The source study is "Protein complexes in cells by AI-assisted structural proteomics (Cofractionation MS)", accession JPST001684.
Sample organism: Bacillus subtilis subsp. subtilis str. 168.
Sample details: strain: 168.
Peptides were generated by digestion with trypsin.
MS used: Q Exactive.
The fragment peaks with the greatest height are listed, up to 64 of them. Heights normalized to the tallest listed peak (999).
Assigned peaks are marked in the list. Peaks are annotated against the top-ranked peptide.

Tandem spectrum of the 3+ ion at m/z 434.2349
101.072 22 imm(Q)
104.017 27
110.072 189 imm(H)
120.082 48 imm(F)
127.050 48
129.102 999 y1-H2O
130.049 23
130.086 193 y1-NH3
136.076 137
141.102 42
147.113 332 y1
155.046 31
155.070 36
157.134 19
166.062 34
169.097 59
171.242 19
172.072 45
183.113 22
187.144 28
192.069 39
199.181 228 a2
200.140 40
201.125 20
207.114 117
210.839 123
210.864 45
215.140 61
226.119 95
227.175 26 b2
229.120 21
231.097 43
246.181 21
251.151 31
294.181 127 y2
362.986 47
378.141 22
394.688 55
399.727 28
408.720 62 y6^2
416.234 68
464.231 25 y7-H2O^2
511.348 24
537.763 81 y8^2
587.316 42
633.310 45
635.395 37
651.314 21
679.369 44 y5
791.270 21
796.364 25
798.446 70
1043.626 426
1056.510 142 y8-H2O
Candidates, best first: {"LIEEHKQEFK": "99%"}
Monoisotopic mass: 1299.6823 Da | Share of listed intensity explained: 54% | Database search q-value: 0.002 | From protein: ATP-dependent helicase/deoxyribonuclease subunit B (addB, P23477) | Species: Bacillus subtilis | Neutral mass: 1299.683 Da | Residues the ladder does not order: K6-E8